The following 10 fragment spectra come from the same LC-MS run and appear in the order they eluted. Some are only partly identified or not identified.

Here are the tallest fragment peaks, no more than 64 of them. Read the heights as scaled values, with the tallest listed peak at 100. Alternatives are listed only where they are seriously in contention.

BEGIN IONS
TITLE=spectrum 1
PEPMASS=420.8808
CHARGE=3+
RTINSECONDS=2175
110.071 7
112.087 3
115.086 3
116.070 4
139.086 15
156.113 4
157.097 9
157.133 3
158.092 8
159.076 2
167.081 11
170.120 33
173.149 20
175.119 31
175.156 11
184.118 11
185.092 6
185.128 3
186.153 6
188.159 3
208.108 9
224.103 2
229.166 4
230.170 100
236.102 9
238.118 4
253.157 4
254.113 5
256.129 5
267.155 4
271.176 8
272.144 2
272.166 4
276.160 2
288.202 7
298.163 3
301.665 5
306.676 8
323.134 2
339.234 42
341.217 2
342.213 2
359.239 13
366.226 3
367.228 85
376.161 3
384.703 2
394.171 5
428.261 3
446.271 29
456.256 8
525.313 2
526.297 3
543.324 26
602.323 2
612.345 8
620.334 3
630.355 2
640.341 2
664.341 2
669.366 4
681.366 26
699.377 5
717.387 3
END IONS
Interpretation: [TMT6plex]-HPSS[Phospho]PSALR (65%); [TMT6plex]-HPS[Phospho]SPSALR (35%)
Peak labels under the best match: 175.119 = y1, 288.202 = y2, 359.239 = y3, 446.271 = y4, 543.324 = y5, 272.166 = y5(2+), 367.228 = b1, 184.118 = b1(2+), 276.160 = b3(2+), 158.092 = y1-NH3, 271.176 = y2-NH3, 342.213 = y3-NH3, 428.261 = y4-H2O, 525.313 = y5-H2O, 526.297 = y5-NH3, 612.345 = y6-H3PO4, 306.676 = y6-H3PO4(2+), 699.377 = y7-H3PO4, 267.155 = b3-H2O(2+), 620.334 = b4-H3PO4, 717.387 = b5-H3PO4, 339.234 = a1, 157.097 = internal PS-CO, 157.133 = internal AL-CO, 159.076 = internal SA, 167.081 = internal PS-H2O, 185.092 = internal PS, 185.128 = internal AL, 238.118 = internal PSA-H2O, 256.129 = internal PSA, 110.071 = immonium H, 112.087 = immonium R-NH3, 230.170 = cleaved tag

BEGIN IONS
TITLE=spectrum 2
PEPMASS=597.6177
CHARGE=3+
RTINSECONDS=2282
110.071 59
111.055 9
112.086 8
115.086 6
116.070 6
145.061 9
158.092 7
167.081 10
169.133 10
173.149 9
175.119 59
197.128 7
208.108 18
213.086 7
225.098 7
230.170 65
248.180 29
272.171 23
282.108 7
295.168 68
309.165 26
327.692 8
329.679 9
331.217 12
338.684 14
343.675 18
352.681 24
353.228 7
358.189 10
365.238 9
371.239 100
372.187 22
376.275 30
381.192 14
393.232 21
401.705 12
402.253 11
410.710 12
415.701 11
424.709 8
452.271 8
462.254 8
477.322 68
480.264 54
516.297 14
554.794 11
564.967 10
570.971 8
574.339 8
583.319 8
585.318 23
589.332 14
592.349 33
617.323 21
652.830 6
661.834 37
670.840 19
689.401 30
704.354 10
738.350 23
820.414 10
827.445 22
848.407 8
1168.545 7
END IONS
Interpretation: [TMT6plex]-YSHSGSSS[Phospho]PDTK[TMT6plex] (70%); [TMT6plex]-YSHSGSS[Phospho]SPDTK[TMT6plex] (25%)
Peak labels under the best match: 376.275 = y1, 477.322 = y2, 592.349 = y3, 689.401 = y4, 393.232 = b1, 480.264 = b2, 617.323 = b3, 309.165 = b3(2+), 704.354 = b4, 352.681 = b4(2+), 381.192 = b5(2+), 848.407 = b6, 424.709 = b6(2+), 574.339 = y3-H2O, 462.254 = b2-H2O, 343.675 = b4-H2O(2+), 372.187 = b5-H2O(2+), 415.701 = b6-H2O(2+), 365.238 = a1, 452.271 = a2, 589.332 = a3, 820.414 = a6, 145.061 = internal SG, 213.086 = internal PD, 225.098 = internal SH, 110.071 = immonium H, 230.170 = cleaved tag

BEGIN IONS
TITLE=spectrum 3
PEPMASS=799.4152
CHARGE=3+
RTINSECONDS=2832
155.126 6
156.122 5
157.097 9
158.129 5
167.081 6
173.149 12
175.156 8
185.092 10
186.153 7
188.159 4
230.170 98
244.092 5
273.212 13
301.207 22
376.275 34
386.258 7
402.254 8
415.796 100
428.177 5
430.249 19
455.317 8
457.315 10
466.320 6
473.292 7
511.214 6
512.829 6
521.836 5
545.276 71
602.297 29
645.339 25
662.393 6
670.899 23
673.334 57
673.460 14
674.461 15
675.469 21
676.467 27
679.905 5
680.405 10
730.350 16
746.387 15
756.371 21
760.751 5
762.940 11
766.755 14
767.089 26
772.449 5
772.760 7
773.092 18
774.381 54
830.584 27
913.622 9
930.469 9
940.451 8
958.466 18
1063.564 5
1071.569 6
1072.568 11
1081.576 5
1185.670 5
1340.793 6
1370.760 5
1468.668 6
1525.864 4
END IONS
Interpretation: [TMT6plex]-AEDGATPSPSNET[Phospho]PK[TMT6plex]K[TMT6plex] (98%)
Explained intensity: 74%
Peak labels: 376.275 = y1, 830.584 = y3, 415.796 = y3(2+), 301.207 = b1, 430.249 = b2, 545.276 = b3, 602.297 = b4, 673.334 = b5, 774.381 = b6, 958.466 = b8, 913.622 = y4-H3PO4, 457.315 = y4-H3PO4(2+), 521.836 = y5-H3PO4(2+), 1340.793 = y8-H3PO4, 670.899 = y8-H3PO4(2+), 762.940 = y10-H3PO4(2+), 756.371 = b6-H2O, 940.451 = b8-H2O, 1468.668 = b13-H3PO4, 273.212 = a1, 402.254 = a2, 645.339 = a5, 746.387 = a6, 930.469 = a8, 766.755 = precursor-H3PO4(3+), 157.097 = internal PS-CO, 167.081 = internal PS-H2O, 185.092 = internal PS, 244.092 = internal NE, 428.177 = internal PSNE, 455.317 = internal PK[TMT6plex], 230.170 = cleaved tag, 767.089 = precursor-H3PO4(3+)+i

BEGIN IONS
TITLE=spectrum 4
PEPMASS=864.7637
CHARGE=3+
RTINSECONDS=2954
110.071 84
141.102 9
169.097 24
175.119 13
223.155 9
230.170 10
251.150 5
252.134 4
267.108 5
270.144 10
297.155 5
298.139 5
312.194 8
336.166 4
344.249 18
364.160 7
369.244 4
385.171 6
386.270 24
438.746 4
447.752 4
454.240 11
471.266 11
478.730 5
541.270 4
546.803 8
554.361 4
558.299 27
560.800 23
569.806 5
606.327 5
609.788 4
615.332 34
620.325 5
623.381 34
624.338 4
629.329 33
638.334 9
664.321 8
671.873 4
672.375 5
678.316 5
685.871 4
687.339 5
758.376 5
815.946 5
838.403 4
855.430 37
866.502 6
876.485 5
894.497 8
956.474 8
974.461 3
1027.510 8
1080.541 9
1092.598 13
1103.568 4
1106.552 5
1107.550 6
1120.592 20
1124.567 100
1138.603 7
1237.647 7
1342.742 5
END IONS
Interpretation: [TMT6plex]-RPAS[Phospho]PSSPEHLPATPAESPAQR (98%)
Explained intensity: 78% | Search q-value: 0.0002
Peak labels: 175.119 = y1, 471.266 = y4, 558.299 = y5, 687.339 = y6, 758.376 = y7, 855.430 = y8, 956.474 = y9, 1027.510 = y10, 1124.567 = y11, 1237.647 = y12, 386.270 = b1, 554.361 = b3, 609.788 = b9(2+), 678.316 = b10(2+), 454.240 = y4-NH3, 541.270 = y5-NH3, 838.403 = y8-NH3, 1106.552 = y11-H2O, 1107.550 = y11-NH3, 623.381 = b4-H3PO4, 312.194 = b4-H3PO4(2+), 894.497 = b7-H3PO4, 974.461 = b7-H2O, 447.752 = b7-H3PO4(2+), 1120.592 = b9-H3PO4, 560.800 = b9-H3PO4(2+), 629.329 = b10-H3PO4(2+), 685.871 = b11-H3PO4(2+), 141.102 = internal PA-CO, 169.097 = internal PA, 223.155 = internal HL-CO, 251.150 = internal HL, 252.134 = internal PAT-H2O, 267.108 = internal EH, 270.144 = internal PAT, 297.155 = internal PAQ, 298.139 = internal PAE, 364.160 = internal PEH, 385.171 = internal PAES, 110.071 = immonium H, 230.170 = cleaved tag

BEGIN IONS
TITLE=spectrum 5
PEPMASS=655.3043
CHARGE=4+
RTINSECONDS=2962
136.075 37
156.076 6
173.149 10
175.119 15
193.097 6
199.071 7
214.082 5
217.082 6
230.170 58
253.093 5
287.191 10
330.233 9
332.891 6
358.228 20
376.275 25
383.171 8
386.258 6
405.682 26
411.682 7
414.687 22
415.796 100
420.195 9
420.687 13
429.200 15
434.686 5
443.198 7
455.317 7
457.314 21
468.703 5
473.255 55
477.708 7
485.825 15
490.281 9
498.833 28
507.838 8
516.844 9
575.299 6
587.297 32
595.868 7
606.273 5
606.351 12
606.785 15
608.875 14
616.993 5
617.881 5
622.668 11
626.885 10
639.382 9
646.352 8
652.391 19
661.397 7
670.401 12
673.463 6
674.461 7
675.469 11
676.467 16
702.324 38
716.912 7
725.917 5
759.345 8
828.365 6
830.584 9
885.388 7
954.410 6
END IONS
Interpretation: [TMT6plex]-GADNDGS[Phospho]GSESGYTT[Phospho]PK[TMT6plex]K[TMT6plex] (90%)
Explained intensity: 53%
Peak labels: 376.275 = y1, 830.584 = y3, 415.796 = y3(2+), 287.191 = b1, 358.228 = b2, 473.255 = b3, 587.297 = b4, 702.324 = b5, 759.345 = b6, 457.314 = y4-H3PO4(2+), 507.838 = y5-H3PO4(2+), 617.881 = y7-H3PO4(2+), 661.397 = y8-H3PO4(2+), 725.917 = y9-H3PO4(2+), 828.365 = b7-H3PO4, 885.388 = b8-H3PO4, 330.233 = a2, 199.071 = internal SE-H2O, 217.082 = internal SE, 455.317 = internal PK[TMT6plex], 136.075 = immonium Y, 230.170 = cleaved tag

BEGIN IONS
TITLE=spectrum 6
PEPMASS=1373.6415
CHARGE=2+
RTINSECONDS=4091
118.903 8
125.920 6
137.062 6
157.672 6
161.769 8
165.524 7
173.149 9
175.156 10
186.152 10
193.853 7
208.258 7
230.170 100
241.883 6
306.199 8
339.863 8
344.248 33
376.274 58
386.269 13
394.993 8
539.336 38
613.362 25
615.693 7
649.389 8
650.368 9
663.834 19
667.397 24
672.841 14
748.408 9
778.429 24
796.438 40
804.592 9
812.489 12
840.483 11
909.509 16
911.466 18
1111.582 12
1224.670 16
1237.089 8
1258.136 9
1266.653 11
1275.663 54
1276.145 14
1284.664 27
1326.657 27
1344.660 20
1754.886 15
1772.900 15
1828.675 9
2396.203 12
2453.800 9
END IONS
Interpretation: [TMT6plex]-RTGS[Phospho]NISGASS[Phospho]DISLDEQYK[TMT6plex] (25%); [TMT6plex]-RTGS[Phospho]NISGAS[Phospho]SDISLDEQYK[TMT6plex] (20%); [TMT6plex]-RTGS[Phospho]NIS[Phospho]GASSDISLDEQYK[TMT6plex] (20%); [TMT6plex]-RT[Phospho]GSNISGASS[Phospho]DISLDEQYK[TMT6plex] (10%); other (25%)
Peak labels under the best match: 376.274 = y1, 539.336 = y2, 667.397 = y3, 796.438 = y4, 911.466 = y5, 1111.582 = y7, 1224.670 = y8, 386.269 = b1, 649.389 = y3-H2O, 650.368 = y3-NH3, 778.429 = y4-H2O, 613.362 = b4-H3PO4, 840.483 = b6-H3PO4, 230.170 = cleaved tag

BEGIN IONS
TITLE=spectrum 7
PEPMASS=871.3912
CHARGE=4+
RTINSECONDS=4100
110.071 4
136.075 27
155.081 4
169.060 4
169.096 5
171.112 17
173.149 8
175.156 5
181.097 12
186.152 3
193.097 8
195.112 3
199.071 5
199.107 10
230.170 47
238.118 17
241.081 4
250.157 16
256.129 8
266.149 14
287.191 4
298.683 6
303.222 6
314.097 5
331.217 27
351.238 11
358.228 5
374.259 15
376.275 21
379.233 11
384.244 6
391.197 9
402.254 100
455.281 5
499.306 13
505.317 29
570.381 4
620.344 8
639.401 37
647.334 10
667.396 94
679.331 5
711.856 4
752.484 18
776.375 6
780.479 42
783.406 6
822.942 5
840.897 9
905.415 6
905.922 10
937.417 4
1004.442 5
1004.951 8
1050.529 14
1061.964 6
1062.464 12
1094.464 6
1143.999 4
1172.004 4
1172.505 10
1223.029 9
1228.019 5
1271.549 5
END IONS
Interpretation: [TMT6plex]-TAPPALPT[Phospho]GYDSEEEEESRPM[Oxidation]SYDEK[TMT6plex] (30%); [TMT6plex]-TAPPALPTGYDS[Phospho]EEEEESRPM[Oxidation]SYDEK[TMT6plex] (30%); [TMT6plex]-TAPPALPTGY[Phospho]DSEEEEESRPM[Oxidation]SYDEK[TMT6plex] (25%); other (15%)
Peak labels under the best match: 376.275 = y1, 505.317 = y2, 620.344 = y3, 783.406 = y4, 679.331 = y9(2+), 937.417 = y13(2+), 331.217 = b1, 402.254 = b2, 499.306 = b3, 667.396 = b5, 780.479 = b6, 1050.529 = y7-CH4SO, 647.334 = y9-CH4SO(2+), 905.415 = y13-CH4SO(2+), 1094.464 = y16-NH3(2+), 384.244 = b2-H2O, 303.222 = a1, 374.259 = a2, 639.401 = a5, 752.484 = a6, 169.096 = internal AP, 195.112 = internal PP, 266.149 = internal APP, 379.233 = internal PPAL, 136.075 = immonium Y, 230.170 = cleaved tag, 905.922 = y13-CH4SO(2+)+i

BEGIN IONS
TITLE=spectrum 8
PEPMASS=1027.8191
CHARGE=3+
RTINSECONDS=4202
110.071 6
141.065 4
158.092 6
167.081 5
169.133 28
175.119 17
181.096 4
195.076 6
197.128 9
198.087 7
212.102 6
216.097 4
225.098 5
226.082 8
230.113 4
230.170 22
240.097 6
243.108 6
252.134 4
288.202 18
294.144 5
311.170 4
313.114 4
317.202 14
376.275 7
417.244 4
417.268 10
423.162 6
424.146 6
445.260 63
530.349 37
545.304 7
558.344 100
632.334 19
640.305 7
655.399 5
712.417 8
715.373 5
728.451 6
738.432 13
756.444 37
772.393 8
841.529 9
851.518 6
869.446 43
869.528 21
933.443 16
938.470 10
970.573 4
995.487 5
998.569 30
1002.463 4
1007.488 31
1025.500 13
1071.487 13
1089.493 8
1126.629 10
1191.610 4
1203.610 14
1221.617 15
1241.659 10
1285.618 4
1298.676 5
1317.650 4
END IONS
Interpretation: [TMT6plex]-SQLPTLEQDGGTQNPVSS[Phospho]PGM[Oxidation]SQELR (95%)
Explained intensity: 76%
Peak labels: 175.119 = y1, 288.202 = y2, 417.244 = y3, 545.304 = y4, 632.334 = y5, 933.443 = y8, 317.202 = b1, 445.260 = b2, 558.344 = b3, 655.399 = b4, 756.444 = b5, 869.528 = b6, 998.569 = b7, 1126.629 = b8, 1241.659 = b9, 1298.676 = b10, 158.092 = y1-NH3, 715.373 = y6-CH4SO, 772.393 = y7-CH4SO, 869.446 = y8-CH4SO, 1002.463 = y9-H3PO4, 1089.493 = y10-H3PO4, 1285.618 = y12-H3PO4, 738.432 = b5-H2O, 851.518 = b6-H2O, 417.268 = a2, 530.349 = a3, 728.451 = a5, 841.529 = a6, 970.573 = a7, 169.133 = internal PV-CO, 197.128 = internal PV, 198.087 = internal SQ-H2O, 212.102 = internal NP, 216.097 = internal SQ, 230.113 = internal TQ, 243.108 = internal QN, 311.170 = internal NPV, 230.170 = cleaved tag

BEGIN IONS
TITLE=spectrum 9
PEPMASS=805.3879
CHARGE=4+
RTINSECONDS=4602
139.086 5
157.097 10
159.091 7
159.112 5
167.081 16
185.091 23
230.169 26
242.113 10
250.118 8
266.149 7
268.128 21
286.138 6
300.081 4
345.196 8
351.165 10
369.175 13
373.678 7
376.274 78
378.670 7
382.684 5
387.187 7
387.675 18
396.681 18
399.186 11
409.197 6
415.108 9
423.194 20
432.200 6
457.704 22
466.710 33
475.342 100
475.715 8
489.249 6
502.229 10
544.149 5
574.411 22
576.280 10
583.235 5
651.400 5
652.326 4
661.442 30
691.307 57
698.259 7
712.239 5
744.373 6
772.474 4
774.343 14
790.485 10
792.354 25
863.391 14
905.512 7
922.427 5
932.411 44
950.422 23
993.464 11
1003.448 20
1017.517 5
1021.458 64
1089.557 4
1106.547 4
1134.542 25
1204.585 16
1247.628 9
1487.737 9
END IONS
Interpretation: [TMT6plex]-DSGSDTASAIIPSTTPSVDS[Phospho]DDESVVK[TMT6plex] (75%); [TMT6plex]-DSGSDTASAIIPSTTPS[Phospho]VDSDDESVVK[TMT6plex] (15%)
Peak labels under the best match: 376.274 = y1, 475.342 = y2, 574.411 = y3, 661.442 = y4, 790.485 = y5, 905.512 = y6, 345.196 = b1, 489.249 = b3, 576.280 = b4, 691.307 = b5, 792.354 = b6, 863.391 = b7, 950.422 = b8, 1021.458 = b9, 1134.542 = b10, 1247.628 = b11, 772.474 = y5-H2O, 1089.557 = y8-H3PO4, 1204.585 = y9-H3PO4, 652.326 = y10-H3PO4(2+), 1487.737 = y12-H3PO4, 744.373 = y12-H3PO4(2+), 774.343 = b6-H2O, 932.411 = b8-H2O, 1003.448 = b9-H2O, 922.427 = a8, 993.464 = a9, 1106.547 = a10, 157.097 = internal PS-CO, 167.081 = internal PS-H2O, 185.091 = internal PS, 268.128 = internal PST-H2O, 286.138 = internal PST, 387.187 = internal PSTT, 399.186 = internal PSVD, 230.169 = cleaved tag

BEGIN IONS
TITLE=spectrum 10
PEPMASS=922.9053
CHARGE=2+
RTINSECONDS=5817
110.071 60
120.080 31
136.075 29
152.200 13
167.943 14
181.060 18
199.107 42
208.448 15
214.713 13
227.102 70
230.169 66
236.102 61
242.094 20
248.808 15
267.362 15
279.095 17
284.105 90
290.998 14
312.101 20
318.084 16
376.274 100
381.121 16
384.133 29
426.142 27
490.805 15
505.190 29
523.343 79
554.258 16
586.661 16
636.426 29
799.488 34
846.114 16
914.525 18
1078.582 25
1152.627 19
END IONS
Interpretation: [Acetyl]-S[Phospho]SMNPEYDYLFK[TMT6plex] (45%); [Acetyl]-SS[Phospho]MNPEYDYLFK[TMT6plex] (25%); [Acetyl]-SSMNPEY[Phospho]DYLFK[TMT6plex] (20%)
Peak labels under the best match: 376.274 = y1, 523.343 = y2, 636.426 = y3, 799.488 = y4, 505.190 = internal PEYD, 120.080 = immonium F, 136.075 = immonium Y, 230.169 = cleaved tag

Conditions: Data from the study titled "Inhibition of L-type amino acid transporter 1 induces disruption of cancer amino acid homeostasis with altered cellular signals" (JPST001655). This one is from Homo sapiens. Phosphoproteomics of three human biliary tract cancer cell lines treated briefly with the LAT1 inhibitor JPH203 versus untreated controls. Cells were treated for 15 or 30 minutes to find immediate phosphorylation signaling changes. Experimental condition: material: biliary tract cancer cells; strain: KKU-100; time: 15 min; extract: Fe(III)-IMAC phosphopeptide enrichment. Cleavage enzyme: trypsin. MS/MS acquired on Q Exactive.